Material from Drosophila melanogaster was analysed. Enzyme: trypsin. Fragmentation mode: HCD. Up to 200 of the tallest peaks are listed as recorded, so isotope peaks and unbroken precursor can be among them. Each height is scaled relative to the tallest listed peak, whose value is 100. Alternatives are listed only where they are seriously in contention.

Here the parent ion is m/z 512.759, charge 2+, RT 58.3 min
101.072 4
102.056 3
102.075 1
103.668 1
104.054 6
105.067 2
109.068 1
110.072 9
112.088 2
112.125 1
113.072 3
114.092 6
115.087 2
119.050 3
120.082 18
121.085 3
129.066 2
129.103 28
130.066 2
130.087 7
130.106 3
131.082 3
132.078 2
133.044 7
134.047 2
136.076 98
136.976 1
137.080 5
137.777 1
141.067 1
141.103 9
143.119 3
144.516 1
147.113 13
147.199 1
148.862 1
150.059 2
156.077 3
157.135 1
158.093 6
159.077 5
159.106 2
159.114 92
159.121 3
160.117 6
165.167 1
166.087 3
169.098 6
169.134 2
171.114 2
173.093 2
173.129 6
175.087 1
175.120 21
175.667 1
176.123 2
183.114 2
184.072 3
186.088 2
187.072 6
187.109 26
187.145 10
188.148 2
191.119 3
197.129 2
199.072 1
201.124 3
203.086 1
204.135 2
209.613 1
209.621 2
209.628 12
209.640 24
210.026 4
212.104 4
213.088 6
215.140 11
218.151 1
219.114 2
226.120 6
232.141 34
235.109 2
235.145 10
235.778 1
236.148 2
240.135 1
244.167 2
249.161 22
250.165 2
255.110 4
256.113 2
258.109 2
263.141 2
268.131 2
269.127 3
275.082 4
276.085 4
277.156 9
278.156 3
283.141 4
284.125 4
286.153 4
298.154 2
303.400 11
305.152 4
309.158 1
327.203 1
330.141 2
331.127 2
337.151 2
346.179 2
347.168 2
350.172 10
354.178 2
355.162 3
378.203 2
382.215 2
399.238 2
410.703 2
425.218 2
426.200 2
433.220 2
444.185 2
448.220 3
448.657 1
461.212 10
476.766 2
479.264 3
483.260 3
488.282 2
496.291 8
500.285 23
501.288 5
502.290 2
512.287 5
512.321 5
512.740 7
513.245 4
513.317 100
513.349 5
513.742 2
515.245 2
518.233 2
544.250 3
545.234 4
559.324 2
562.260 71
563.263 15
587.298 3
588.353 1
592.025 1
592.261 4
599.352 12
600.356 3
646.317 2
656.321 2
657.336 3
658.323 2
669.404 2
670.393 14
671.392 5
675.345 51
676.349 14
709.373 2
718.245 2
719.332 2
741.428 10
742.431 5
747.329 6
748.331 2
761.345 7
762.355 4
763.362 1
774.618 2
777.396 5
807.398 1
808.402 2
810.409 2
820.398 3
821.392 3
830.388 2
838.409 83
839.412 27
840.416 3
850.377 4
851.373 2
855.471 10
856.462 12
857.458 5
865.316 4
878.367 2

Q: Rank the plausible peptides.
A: SVYLTNDGR [very strong, 99%]

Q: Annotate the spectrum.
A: 136.076: immonium Y, 159.114: a2, 838.409: y7, 562.260: y5, 675.345: y6, 232.141: y2, 839.412: y7 M+1, 187.109: b2, 249.161: int. YL-CO, 175.120: y1, 563.263: y5 M+1, 676.349: y6 M+1, 215.140: int. LT, 235.145: int. VY-CO, 350.172: b3, 461.212: y4, 187.145: int. LT-CO, 277.156: int. YL, 160.117: a2 M+1, 158.093: y1-NH3, 169.098: b2-H2O, 137.080: immonium Y M+1, 545.234: y5-NH3, 820.398: y7-H2O, 840.416: y7 M+2, 657.336: y6-H2O, 544.250: y5-H2O, 112.088: immonium R-NH3, 347.168: y3, 263.141: int. VY, 250.165: int. YL-CO M+1, 444.185: y4-NH3, 658.323: y6-NH3, 188.148: int. LT-CO M+1, 410.703: y7-H2O 2+, 197.129: int. LT-H2O, 176.123: y1 M+1, 236.148: int. VY-CO M+1, 378.203: int. YLT, 331.127: int. TND, 330.141: y3-NH3

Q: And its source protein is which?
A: Aspartate aminotransferase (Got2-RA, H5V866), residues 401 to 409 (not unique: other genes encoding it, 1).

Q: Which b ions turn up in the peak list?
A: b2 and b3.

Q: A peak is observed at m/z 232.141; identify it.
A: The annotation at m/z 232.141 is y2, which stands for the last 2 residues (GR), charge 1+.

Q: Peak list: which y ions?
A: y1, y2, y3, y4, y5, y6 and y7.